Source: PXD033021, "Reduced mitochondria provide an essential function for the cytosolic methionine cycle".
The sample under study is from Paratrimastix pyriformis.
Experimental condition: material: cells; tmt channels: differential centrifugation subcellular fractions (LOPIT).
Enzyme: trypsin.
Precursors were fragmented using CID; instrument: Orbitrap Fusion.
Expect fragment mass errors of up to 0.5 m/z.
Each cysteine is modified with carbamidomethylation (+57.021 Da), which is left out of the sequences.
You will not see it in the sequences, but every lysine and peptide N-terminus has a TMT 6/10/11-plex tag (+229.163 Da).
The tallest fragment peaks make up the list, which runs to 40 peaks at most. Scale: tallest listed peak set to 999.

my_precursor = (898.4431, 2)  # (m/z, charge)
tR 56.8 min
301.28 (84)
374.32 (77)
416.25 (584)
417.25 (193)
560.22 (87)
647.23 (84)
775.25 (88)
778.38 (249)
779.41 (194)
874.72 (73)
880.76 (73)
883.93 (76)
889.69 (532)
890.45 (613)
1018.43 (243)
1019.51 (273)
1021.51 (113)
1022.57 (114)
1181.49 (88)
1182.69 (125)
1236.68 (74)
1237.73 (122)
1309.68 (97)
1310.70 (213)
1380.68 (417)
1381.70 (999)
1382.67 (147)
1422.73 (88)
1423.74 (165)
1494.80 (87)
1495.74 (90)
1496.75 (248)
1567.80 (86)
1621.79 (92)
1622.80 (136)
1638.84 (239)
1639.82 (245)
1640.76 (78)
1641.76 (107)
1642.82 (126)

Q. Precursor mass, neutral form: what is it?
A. 1794.872 Da; that is (m/z − 1.00728) times 2.

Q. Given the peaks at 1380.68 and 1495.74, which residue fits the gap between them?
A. Gap 115.06: aspartate (D), residue mass 115.03.

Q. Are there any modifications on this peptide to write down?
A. No, none.

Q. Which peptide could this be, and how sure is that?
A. ADGSSQNEYQIAQR
Estimated confidence: near certain, 99%

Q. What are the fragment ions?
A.
b1	301.28
y3	374.32
b2	416.25
b2 iso1	417.25
b4	560.22
b5	647.23
b6	775.25
y6	778.38
parent-H2O++	889.69
b8	1018.43
y8	1021.51
b9	1181.49
y10	1236.68
b10	1309.68
y12	1380.68
b11	1422.73
y13	1495.74
b13	1621.79

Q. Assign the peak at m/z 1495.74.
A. For m/z 1495.74, the assignment is y13: the last 13 residues (DGSSQNEYQIAQR), charge 1+.